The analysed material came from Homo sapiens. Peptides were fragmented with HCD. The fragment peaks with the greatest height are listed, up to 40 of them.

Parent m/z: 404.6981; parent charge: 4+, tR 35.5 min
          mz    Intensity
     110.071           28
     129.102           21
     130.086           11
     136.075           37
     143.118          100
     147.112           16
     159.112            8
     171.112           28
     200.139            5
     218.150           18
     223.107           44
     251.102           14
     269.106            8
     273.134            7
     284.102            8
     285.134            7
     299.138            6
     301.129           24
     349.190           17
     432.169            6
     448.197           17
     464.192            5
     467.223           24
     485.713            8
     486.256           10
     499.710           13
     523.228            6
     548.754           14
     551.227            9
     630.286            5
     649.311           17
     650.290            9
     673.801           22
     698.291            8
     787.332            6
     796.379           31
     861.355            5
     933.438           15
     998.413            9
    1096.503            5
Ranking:
1) VAVSYYHFYHMAK (confidence 0.99)
Chemical formula: C78H106N18O18S
Calculated mass: 1614.7653 Da
Share of listed intensity explained: 85%
Bonds covered: 10 of 12
Measured neutral mass: 1614.763 Da
Order not shown by the fragments: V1-A2, Y9-H10
Assigned peaks: 110.071 [H immonium]; 129.102 [y1-H2O]; 130.086 [y1-NH3]; 136.075 [Y immonium]; 143.118 [a2]; 147.112 [y1]; 171.112 [b2]; 200.139 [y2-H2O]; 218.150 [y2]; 223.107 [SY-CO internal]; 251.102 [SY internal]; 269.106 [HM internal]; 273.134 [YH-CO internal]; 285.134 [HF internal]; 301.129 [YH internal]; 349.190 [y3]; 432.169 [YHM internal]; 448.197 [YHF internal]; 464.192 [YYH internal]; 467.223 [y7++]; 548.754 [y8++]; 551.227 [SYYH internal]; 630.286 [y9++]; 649.311 [y5]; 673.801 [y10++]; 796.379 [y6]; 933.438 [y7]; 1096.503 [y8]